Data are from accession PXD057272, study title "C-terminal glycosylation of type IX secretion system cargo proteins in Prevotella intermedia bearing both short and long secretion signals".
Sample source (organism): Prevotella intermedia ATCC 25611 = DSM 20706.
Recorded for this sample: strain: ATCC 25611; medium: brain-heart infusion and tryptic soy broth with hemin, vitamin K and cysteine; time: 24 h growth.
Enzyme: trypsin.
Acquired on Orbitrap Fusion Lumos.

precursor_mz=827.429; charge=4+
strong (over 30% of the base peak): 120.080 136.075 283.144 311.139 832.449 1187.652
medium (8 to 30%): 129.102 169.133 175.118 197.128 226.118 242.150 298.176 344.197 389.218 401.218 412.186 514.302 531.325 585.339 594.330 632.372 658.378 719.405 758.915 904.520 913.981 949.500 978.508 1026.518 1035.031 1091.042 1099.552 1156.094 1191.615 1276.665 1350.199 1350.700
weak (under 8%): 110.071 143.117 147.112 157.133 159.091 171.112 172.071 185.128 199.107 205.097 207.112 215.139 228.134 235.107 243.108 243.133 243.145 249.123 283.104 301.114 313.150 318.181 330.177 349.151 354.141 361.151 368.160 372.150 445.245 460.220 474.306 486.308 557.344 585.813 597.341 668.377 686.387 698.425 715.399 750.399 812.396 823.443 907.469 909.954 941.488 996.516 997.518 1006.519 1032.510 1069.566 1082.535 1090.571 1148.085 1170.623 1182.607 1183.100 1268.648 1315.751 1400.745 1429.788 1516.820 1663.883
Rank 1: YFTPVFGLAIEGNAYFSNKPWK[Carbamidomethyl]STGTVVR
Estimated confidence: probable
Modified residues: carbamidomethylation on K22
Calculated monoisotopic mass: 3305.6873 Da
Share of listed intensity explained: 88%
Backbone bonds with an ion: 23 of 28
Measured neutral mass: 3305.687 Da
Residues whose order the peaks leave open: Y1-F2, P4-V5, P20-W21, T26-V28
Peaks accounted for: 120.08 = immonium F | 136.08 = immonium Y | 143.12 = internal-GL-CO | 157.13 = internal-LA-CO | 159.09 = immonium W | 169.13 = internal-PV-CO | 171.11 = internal-GL | 172.07 = internal-GN | 175.12 = y1+ | 185.13 = internal-LA | 197.13 = internal-PV | 199.11 = internal-TP | 205.10 = internal-FG | 207.11 = internal-AY-CO | 215.14 = internal-IE-CO | 235.11 = internal-AY | 242.15 = internal-GLA | 243.11 = internal-GNA | 243.13 = internal-IE | 243.15 = internal-NK | 249.12 = internal-FT | 283.10 = internal-EGN-H2O | 283.14 = a2+ | 298.18 = internal-TPV | 301.11 = internal-EGN | 311.14 = b2+ | 318.18 = internal-FGL | 330.18 = internal-SNK | 344.20 = internal-PVF | 349.15 = internal-NAY | 372.15 = internal-EGNA | 389.22 = internal-FGLA | 401.22 = internal-PVFG | 412.19 = b3+ | 445.25 = internal-FTPV | 474.31 = y4+ | 514.30 = y5-NH3+ | 531.33 = y5+ | 585.34 = internal-PVFGLA | 585.81 = y10-NH3++ | 594.33 = y10++ | 632.37 = y6+ | 658.38 = y11++ | 715.40 = y12++ | 719.41 = y7+ | 750.40 = y13-NH3++ | 758.92 = y13++ | 812.40 = b7+ | 823.44 = y14-H2O++ | 832.45 = y14++ | 904.52 = y8+ | 907.47 = b8-H2O+ | 913.98 = y15++ | 949.50 = y16++ | 978.51 = b9-H2O+ | 996.52 = b9+ | 997.52 = y17-H2O++ | 1006.52 = y17++ | 1026.52 = y18-NH3++ | 1035.03 = y18++ | 1091.04 = y19-NH3++ | 1099.55 = y19++ | 1156.09 = y20++ | 1170.62 = y10-NH3+ | 1182.61 = y21-H2O++ | 1183.10 = y21-NH3++ | 1187.65 = y10+ | 1191.62 = y21++ | 1276.67 = y23++ | 1315.75 = y11+ | 1350.20 = y24++ | 1350.70 = y24++ 13C | 1429.79 = y12+ | 1516.82 = y13+ | 1663.88 = y14+